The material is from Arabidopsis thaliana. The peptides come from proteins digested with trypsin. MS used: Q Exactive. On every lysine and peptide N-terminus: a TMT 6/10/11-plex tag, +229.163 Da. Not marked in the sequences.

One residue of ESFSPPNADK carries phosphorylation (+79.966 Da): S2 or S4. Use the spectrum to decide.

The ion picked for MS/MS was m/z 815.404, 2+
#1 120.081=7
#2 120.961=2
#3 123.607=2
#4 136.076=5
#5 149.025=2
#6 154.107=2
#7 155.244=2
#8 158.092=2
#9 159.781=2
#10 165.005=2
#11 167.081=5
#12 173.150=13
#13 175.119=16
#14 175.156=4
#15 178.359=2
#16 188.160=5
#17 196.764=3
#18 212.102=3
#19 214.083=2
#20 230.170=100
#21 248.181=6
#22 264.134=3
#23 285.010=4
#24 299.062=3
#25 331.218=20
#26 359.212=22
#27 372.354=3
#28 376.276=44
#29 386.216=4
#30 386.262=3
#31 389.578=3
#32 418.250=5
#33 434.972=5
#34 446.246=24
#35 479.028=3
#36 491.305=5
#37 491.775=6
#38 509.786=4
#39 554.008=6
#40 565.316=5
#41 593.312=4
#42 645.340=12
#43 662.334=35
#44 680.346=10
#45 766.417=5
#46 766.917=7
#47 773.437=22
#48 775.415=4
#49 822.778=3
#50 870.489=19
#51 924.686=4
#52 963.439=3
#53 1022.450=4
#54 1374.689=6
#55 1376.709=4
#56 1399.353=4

Position of the modification: S4. Written out: ESFS[+79.9663]PPNADK. Agreement with b(2)+ at 446.246 and b(3)+ at 593.312 is found for S4 but not for S2.

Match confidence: confident
Peak identities: intact tag at 230.170, y(1)+ at 376.276, b(4)-H3PO4+ at 662.334, b(2)+ at 446.246, y(5)+ at 773.437, b(1)+ at 359.212, a(1)+ at 331.218, y(6)+ at 870.489, immonium F at 120.081, precursor-H3PO4++ iso1 at 766.917, precursor-H3PO4++ at 766.417, a(2)+ at 418.250, y(2)+ at 491.305, a(3)+ at 565.316, b(3)+ at 593.312, PN internal at 212.102